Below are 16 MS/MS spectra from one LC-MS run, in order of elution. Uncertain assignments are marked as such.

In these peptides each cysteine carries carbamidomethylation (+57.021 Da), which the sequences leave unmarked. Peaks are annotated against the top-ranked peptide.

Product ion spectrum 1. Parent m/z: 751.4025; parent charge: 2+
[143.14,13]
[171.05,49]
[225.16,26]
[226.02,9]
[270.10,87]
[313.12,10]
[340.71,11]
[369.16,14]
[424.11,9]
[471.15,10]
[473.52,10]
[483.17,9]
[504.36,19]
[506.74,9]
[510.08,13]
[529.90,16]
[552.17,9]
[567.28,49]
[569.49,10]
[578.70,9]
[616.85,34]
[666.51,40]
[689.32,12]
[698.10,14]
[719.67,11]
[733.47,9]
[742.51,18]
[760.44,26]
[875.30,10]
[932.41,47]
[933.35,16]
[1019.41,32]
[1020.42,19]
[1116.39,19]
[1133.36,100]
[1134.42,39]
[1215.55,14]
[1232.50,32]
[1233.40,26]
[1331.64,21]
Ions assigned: 504.36 [y5], 689.32 [y7], 760.44 [y8], 875.30 [y9], 932.41 [y10], 1019.41 [y11], 1133.36 [y12], 567.28 [y12++], 1232.50 [y13], 616.85 [y13++], 1331.64 [y14], 666.51 [y14++], 171.05 [b2], 270.10 [b3], 369.16 [b4], 483.17 [b5], 1116.39 [y12-NH3], 1215.55 [y13-NH3], 552.17 [b6-H2O], 143.14 [a2], 742.51 [parent-H2O++], 933.35 [y10 isotope], 1020.42 [y11 isotope], 1134.42 [y12 isotope], 1233.40 [y13 isotope]
Interpretation: AVVVNSGN(deam)ANAATGKK (98%)
PTMs: deamidation on N8
Backbone bonds with an ion: 9 of 15
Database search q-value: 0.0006

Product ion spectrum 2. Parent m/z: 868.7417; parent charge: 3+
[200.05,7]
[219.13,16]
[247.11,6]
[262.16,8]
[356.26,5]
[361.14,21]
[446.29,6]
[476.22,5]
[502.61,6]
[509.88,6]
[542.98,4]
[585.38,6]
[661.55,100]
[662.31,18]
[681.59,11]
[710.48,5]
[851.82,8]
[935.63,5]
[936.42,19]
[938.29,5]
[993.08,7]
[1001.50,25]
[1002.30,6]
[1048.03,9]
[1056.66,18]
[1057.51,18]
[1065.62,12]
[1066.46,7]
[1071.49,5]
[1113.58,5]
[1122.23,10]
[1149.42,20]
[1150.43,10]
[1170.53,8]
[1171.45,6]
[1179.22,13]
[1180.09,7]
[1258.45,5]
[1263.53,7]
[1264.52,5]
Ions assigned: 476.22 [y4], 710.48 [y6], 1149.42 [y10], 1263.53 [y11], 936.42 [y16++], 1001.50 [y17++], 1065.62 [y18++], 1122.23 [y19++], 1179.22 [y20++], 247.11 [b2], 361.14 [b3], 1056.66 [y18-H2O++], 585.38 [b5-NH3], 1057.51 [b9-H2O], 661.55 [b11-H2O++], 219.13 [a2], 446.29 [a4], 1264.52 [y11 isotope]
Interpretation: VFNIQMNIDQHNPNNNYATAER selected as M+1 (99%)
PTMs: none
Backbone bonds with an ion: 9 of 21
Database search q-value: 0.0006

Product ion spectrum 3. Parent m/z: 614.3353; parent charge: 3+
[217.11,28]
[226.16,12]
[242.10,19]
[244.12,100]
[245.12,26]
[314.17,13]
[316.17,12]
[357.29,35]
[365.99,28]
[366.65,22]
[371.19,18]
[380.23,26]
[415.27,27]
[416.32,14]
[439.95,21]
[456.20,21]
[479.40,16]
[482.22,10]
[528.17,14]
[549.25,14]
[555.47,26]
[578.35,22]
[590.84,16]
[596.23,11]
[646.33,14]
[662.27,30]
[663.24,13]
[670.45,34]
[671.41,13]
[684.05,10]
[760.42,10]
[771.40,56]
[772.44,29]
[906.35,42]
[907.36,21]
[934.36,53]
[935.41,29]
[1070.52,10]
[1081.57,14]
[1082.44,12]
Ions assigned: 244.12 [y2], 357.29 [y3], 456.20 [y4], 555.47 [y5], 670.45 [y6], 771.40 [y7], 934.36 [y8], 1081.57 [y9], 242.10 [b2], 371.19 [b3], 662.27 [b5], 380.23 [b6++], 906.35 [b7], 226.16 [y2-H2O], 482.22 [b4-NH3], 663.24 [b5 isotope], 772.44 [y7 isotope], 907.36 [b7 isotope], 935.41 [y8 isotope]
Interpretation: LKEQYPFYTDVVIPK selected as M+1 (95%)
PTMs: none
Backbone bonds with an ion: 11 of 14
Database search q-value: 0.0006

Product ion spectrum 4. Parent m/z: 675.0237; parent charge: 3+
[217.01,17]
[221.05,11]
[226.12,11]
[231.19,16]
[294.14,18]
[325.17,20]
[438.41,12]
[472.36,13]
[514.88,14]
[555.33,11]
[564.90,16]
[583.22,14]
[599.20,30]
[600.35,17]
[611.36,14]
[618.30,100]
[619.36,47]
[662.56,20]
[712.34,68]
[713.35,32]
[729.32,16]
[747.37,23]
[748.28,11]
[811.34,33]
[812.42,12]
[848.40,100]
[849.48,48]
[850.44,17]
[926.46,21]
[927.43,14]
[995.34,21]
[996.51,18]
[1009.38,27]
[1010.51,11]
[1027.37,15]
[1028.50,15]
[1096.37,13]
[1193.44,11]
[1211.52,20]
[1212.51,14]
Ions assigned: 294.14 [y2], 618.30 [y5], 747.37 [y6], 848.40 [y7], 995.34 [y8], 1096.37 [y9], 1211.52 [y10], 599.20 [b5], 811.34 [b7], 926.46 [b8], 1027.37 [b9], 729.32 [y6-H2O], 712.34 [b6 or y12++], 619.36 [y5 isotope], 748.28 [y6 isotope], 812.42 [b7 isotope], 849.48 [y7 isotope], 927.43 [b8 isotope], 1212.51 [y10 isotope]
Interpretation: KQNVELVDTFTEPQVFK selected as M+1 (95%)
PTMs: none
Backbone bonds with an ion: 8 of 16
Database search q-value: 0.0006

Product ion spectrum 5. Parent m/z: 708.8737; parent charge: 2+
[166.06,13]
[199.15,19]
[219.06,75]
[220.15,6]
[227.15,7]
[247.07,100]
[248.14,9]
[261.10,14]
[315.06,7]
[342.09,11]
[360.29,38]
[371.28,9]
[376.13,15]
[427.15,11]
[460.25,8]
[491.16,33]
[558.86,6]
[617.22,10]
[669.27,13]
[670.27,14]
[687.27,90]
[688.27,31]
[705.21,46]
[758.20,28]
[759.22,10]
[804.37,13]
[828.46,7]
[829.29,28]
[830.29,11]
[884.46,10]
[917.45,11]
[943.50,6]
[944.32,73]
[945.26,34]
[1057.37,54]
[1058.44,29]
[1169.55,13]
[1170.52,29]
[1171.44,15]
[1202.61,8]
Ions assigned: 261.10 [y2], 376.13 [y3], 491.16 [y4], 687.27 [y6], 758.20 [y7], 829.29 [y8], 944.32 [y9], 1057.37 [y10], 1170.52 [y11], 247.07 [b2], 360.29 [b3], 669.27 [y6-H2O], 670.27 [y6-NH3], 342.09 [b3-H2O], 219.06 [a2], 688.27 [y6 isotope], 759.22 [y7 isotope], 830.29 [y8 isotope], 945.26 [y9 isotope], 1058.44 [y10 isotope], 1171.44 [y11 isotope]
Interpretation: FVIIDAAPVN(deam)DNK (98%)
PTMs: deamidation on N10
Backbone bonds with an ion: 9 of 12
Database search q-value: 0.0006

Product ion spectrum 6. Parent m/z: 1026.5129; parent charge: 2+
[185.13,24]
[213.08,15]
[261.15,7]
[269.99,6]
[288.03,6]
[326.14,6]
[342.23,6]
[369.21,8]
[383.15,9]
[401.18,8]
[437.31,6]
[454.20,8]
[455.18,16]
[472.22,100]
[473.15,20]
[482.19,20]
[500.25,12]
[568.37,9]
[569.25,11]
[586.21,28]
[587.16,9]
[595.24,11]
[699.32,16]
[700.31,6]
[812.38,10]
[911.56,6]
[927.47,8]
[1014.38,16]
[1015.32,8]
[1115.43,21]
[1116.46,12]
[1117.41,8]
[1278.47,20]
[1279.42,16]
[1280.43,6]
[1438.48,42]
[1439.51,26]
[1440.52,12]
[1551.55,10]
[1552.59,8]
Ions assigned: 261.15 [y2], 472.22 [y4], 586.21 [y5], 699.32 [y6], 812.38 [y7], 927.47 [y8], 1014.38 [y9], 1115.43 [y10], 1278.47 [y11], 1438.48 [y12], 1551.55 [y13], 213.08 [b2], 342.23 [b3], 500.25 [b5], 454.20 [y4-H2O], 455.18 [y4-NH3], 568.37 [y5-H2O], 569.25 [y5-NH3], 482.19 [b5-H2O], 595.24 [b6-H2O], 185.13 [a2], 473.15 [y4 isotope], 587.16 [y5 isotope], 700.31 [y6 isotope], 1015.32 [y9 isotope], 1116.46 [y10 isotope], 1279.42 [y11 isotope], 1439.51 [y12 isotope], 1552.59 [y13 isotope]
Interpretation: IVEGTICYTSDILNPNNK selected as M+1 (99%)
PTMs: only the fixed ones
Backbone bonds with an ion: 13 of 17
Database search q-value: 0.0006

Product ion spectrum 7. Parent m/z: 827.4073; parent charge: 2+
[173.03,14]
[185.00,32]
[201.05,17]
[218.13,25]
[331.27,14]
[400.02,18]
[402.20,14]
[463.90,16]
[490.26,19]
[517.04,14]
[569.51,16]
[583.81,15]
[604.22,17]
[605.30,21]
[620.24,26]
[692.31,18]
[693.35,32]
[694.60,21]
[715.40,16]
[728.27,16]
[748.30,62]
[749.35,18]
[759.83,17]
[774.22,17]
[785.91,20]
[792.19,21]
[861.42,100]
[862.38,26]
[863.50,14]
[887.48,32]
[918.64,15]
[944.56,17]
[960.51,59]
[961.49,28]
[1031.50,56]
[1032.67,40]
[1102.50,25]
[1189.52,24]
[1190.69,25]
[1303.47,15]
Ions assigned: 218.13 [y2], 331.27 [y3], 402.20 [y4], 620.24 [y6], 748.30 [y8], 861.42 [y9], 960.51 [y10], 1031.50 [y11], 1102.50 [y12], 1189.52 [y13], 1303.47 [y15], 693.35 [b8], 792.19 [b9], 201.05 [y2-NH3], 185.00 [b2-H2O], 604.22 [b7-H2O], 774.22 [b9-H2O], 749.35 [y8 isotope], 862.38 [y9 isotope], 961.49 [y10 isotope], 1032.67 [y11 isotope]
Interpretation: SDM(ox)GGSAAVIGAMSAIAK selected as M+1 (99%)
PTMs: oxidation on M3
Backbone bonds with an ion: 11 of 17
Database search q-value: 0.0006

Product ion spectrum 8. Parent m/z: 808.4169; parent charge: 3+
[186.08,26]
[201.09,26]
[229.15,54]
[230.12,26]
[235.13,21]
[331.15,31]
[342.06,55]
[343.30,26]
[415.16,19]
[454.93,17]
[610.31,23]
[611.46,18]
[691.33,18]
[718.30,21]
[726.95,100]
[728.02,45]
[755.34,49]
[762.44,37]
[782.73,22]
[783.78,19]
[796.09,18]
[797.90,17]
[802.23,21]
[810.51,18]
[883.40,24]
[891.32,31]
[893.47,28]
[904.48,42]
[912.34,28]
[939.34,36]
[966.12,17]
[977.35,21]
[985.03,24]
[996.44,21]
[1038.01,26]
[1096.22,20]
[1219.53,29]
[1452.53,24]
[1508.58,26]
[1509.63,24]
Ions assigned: 610.31 [y6], 883.40 [y9], 996.44 [y10], 1508.58 [y16], 755.34 [y16++], 904.48 [y19++], 229.15 [b2], 342.06 [b3], 810.51 [y17-H2O++], 201.09 [a2], 802.23 [parent-H2O+++], 1509.63 [y16 isotope]
Interpretation: DILICAVEPASSAVLSGEPAGTHK selected as M+1 (90%)
PTMs: only the fixed ones
Backbone bonds with an ion: 7 of 23
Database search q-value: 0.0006

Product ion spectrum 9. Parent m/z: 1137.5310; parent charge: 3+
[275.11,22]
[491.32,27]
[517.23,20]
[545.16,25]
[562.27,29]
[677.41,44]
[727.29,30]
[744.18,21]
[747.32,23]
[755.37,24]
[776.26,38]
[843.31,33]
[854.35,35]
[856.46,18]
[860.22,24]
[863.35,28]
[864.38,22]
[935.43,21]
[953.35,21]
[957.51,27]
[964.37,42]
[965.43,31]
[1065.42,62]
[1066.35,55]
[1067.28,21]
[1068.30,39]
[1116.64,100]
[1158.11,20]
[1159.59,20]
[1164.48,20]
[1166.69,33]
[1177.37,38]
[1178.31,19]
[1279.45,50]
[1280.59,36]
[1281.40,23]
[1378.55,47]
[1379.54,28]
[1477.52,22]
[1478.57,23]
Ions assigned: 275.11 [y2], 491.32 [y4], 562.27 [y5], 677.41 [y6], 776.26 [y7], 863.35 [y8], 964.37 [y9], 1065.42 [y10], 1164.48 [y11], 1279.45 [y12], 1378.55 [y13], 1477.52 [y14], 1068.30 [y21++], 1116.64 [y22++], 545.16 [b5], 747.32 [b7], 860.22 [b8], 1177.37 [b11], 1158.11 [y23-H2O++], 843.31 [b8-NH3], 957.51 [b19-H2O++], 517.23 [a5], 965.43 [y9 isotope], 1178.31 [b11 isotope], 1280.59 [y12 isotope], 1379.54 [y13 isotope], 1478.57 [y14 isotope]
Interpretation: VSDENSDISETPIN(deam)GESGVVVDVTTSVDASEQK selected as M+2 (90%)
PTMs: deamidation on N14
Backbone bonds with an ion: 17 of 32

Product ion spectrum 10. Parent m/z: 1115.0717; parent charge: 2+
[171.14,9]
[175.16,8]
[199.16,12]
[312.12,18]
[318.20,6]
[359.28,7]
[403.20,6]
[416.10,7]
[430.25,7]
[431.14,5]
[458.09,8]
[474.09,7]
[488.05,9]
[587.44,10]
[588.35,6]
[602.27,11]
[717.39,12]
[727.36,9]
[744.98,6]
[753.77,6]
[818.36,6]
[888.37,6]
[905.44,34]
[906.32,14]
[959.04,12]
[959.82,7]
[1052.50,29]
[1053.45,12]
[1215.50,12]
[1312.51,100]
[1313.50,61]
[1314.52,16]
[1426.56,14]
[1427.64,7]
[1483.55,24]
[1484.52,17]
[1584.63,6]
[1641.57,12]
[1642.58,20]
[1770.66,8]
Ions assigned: 175.16 [y1], 359.28 [y3], 430.25 [y4], 602.27 [y6], 818.36 [y8], 905.44 [y9], 1052.50 [y10], 1215.50 [y11], 1312.51 [y12], 1426.56 [y13], 1483.55 [y14], 1584.63 [y15], 1641.57 [y16], 959.04 [y19++], 199.16 [b2], 312.12 [b3], 587.44 [b6], 727.36 [b8-H2O], 171.14 [a2], 488.05 [a5], 717.39 [y7 or a8], 906.32 [y9 isotope], 1053.45 [y10 isotope], 1313.50 [y12 isotope], 1427.64 [y13 isotope], 1484.52 [y14 isotope]
Interpretation: VVIFGAGTGNPYFSTDTAAALR selected as M+1 (98%)
PTMs: none
Backbone bonds with an ion: 15 of 21
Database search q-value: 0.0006

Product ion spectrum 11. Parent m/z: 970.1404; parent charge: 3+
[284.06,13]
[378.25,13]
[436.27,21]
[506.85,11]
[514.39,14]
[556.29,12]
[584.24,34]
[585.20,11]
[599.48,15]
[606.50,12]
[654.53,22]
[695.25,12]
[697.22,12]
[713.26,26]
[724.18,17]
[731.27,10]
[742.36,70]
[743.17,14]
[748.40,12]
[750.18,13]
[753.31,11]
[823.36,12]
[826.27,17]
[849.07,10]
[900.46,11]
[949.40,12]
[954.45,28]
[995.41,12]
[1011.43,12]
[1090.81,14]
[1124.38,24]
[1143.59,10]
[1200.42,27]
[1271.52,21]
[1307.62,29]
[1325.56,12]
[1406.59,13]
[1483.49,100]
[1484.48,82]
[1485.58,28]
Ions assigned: 436.27 [y4], 753.31 [y7], 900.46 [y8], 1143.59 [y10], 1200.42 [y11], 1271.52 [y12], 1483.49 [y14], 742.36 [y14++], 949.40 [y18++], 584.24 [b7], 713.26 [b8], 826.27 [b9], 954.45 [b10], 1011.43 [b11], 1124.38 [b12], 1325.56 [b14], 695.25 [b8-H2O], 1307.62 [b14-H2O], 654.53 [b14-H2O++], 1406.59 [b15-H2O], 995.41 [b21-H2O++], 556.29 [a7], 585.20 [b7 isotope], 1484.48 [y14 isotope]
Interpretation: AGPSTAVEIQGLNSVPDAGDQFFAVSSDK selected as M+1 (99%)
PTMs: none
Backbone bonds with an ion: 14 of 28
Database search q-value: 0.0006

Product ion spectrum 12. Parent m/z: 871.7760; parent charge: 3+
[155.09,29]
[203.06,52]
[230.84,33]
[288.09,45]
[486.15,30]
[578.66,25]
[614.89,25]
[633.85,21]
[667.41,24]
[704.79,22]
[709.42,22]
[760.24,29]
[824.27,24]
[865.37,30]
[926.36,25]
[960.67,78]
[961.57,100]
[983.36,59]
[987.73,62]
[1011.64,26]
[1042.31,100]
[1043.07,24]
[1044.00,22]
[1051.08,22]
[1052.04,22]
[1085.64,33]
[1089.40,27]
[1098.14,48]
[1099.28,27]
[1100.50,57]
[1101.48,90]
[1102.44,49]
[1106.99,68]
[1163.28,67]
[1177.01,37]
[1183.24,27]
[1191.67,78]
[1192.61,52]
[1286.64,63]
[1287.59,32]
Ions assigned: 1100.50 [y10], 614.89 [y11++], 960.67 [y18++], 1042.31 [y19++], 1106.99 [y20++], 1163.28 [y21++], 1191.67 [y22++], 230.84 [b2], 288.09 [b3], 203.06 [a2], 865.37 [parent-H2O+++]
Interpretation: VMGLEYGADDYIGKPFSPAELIAR selected as M+1 (90%)
PTMs: none
Backbone bonds with an ion: 7 of 23
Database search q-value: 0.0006

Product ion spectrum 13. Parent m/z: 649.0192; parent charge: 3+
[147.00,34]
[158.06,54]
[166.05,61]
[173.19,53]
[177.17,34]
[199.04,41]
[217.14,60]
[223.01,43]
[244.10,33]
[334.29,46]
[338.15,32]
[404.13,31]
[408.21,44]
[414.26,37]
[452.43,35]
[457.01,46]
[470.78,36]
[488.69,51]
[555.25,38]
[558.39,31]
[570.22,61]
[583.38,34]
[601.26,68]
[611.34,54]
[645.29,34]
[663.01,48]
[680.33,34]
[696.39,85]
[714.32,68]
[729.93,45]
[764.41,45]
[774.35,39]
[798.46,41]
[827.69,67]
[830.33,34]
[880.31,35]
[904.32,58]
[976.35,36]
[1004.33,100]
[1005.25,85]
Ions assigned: 147.00 [y1], 404.13 [y3], 645.29 [y5], 774.35 [y6], 1004.33 [y8], 601.26 [b6], 414.26 [b8++], 470.78 [b9++], 217.14 [a2], 714.32 [b7 or b13++]
Interpretation: MLEIGGILLTEEQIQEK selected as M+1 (99%)
PTMs: none
Backbone bonds with an ion: 7 of 16
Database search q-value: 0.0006

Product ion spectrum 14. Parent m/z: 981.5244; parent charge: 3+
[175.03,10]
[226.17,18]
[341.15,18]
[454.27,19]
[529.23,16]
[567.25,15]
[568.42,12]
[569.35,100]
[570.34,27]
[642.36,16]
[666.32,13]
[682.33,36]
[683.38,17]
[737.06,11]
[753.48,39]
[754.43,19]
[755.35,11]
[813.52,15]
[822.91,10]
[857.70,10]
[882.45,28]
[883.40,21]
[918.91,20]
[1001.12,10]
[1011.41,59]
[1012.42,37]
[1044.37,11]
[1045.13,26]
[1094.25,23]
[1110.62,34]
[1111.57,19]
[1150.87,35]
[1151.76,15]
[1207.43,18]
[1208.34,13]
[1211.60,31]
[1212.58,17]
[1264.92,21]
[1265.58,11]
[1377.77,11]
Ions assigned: 175.03 [y1], 569.35 [y5], 682.33 [y6], 753.48 [y7], 882.45 [y8], 1011.41 [y9], 1110.62 [y10], 1211.60 [y11], 822.91 [y15++], 1044.37 [y19++], 1094.25 [y20++], 1150.87 [y21++], 1207.43 [y22++], 1264.92 [y23++], 529.23 [b5], 642.36 [b6], 454.27 [y4-H2O], 813.52 [y15-H2O++], 570.34 [y5 isotope], 683.38 [y6 isotope], 754.43 [y7 isotope], 1012.42 [y9 isotope], 1111.57 [y10 isotope], 1212.58 [y11 isotope]
Interpretation: TSPQDILVNSDKFDGLTVEEAIPAIIR selected as M+1 (98%)
PTMs: none
Backbone bonds with an ion: 14 of 26
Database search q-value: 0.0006

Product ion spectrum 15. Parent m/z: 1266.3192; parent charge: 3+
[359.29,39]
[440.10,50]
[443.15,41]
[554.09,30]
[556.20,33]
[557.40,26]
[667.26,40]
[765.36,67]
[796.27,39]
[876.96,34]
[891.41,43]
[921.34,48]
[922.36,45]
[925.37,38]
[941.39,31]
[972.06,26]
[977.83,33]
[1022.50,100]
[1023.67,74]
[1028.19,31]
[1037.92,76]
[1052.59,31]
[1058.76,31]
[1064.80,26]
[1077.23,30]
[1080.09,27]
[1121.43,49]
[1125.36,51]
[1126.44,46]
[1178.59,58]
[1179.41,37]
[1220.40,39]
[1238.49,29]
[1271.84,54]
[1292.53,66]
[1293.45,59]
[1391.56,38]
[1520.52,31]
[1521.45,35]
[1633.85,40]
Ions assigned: 359.29 [y3], 765.36 [y6], 921.34 [y8], 1022.50 [y9], 1121.43 [y10], 1178.59 [y11], 1292.53 [y12], 1391.56 [y13], 1633.85 [y15], 443.15 [b4], 556.20 [b5], 941.39 [b9], 1125.36 [b11], 1238.49 [b12], 667.26 [b6-H2O], 1520.52 [y14 or y29++], 1023.67 [y9 isotope], 1179.41 [y11 isotope], 1293.45 [y12 isotope]
Interpretation: EGQQIEAGQALIQGSVNPNDILEVNGVTGVENYIVK selected as M+1 (60%); EGQQIEAGQALIQGSVNPN(deam)DILEVNGVTGVENYIVK (20%)
The 1 Da shift has two readings: isotope or deamidation.

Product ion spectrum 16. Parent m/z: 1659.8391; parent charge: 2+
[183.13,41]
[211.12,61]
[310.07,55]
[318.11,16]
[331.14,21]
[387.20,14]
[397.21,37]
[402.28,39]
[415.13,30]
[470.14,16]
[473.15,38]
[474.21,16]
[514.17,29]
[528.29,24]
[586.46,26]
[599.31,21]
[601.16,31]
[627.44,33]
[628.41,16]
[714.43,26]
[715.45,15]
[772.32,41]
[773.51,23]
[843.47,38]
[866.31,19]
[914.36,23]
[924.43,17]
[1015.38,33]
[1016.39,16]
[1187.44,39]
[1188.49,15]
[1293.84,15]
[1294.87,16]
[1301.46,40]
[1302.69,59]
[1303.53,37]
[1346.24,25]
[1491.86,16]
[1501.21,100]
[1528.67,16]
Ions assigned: 331.14 [y3], 402.28 [y4], 473.15 [y5], 586.46 [y6], 772.32 [y8], 843.47 [y9], 914.36 [y10], 1015.38 [y11], 1187.44 [y13], 1301.46 [y14], 1528.67 [y16], 1302.69 [y27++], 1346.24 [y28++], 1501.21 [y31++], 318.11 [b3], 415.13 [b4], 528.29 [b5], 627.44 [b6], 714.43 [b7], 924.43 [b9], 1491.86 [y31-H2O++], 397.21 [b4-H2O], 387.20 [a4], 599.31 [a6], 474.21 [y5 isotope], 628.41 [b6 isotope], 773.51 [y8 isotope], 1016.39 [y11 isotope], 1188.49 [y13 isotope]
Interpretation: GFIPIVSPIGSDGQGNSYNINGDTAAGELAAALK selected as M+1 (98%)
PTMs: none
Backbone bonds with an ion: 17 of 33
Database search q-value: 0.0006

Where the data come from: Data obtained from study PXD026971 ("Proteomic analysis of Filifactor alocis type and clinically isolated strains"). Sample from Filifactor alocis. Proteolysis was carried out with trypsin. Instrument and fragmentation method: Orbitrap Fusion, HCD. Low-resolution MS/MS; allow 0.5 m/z on fragment masses.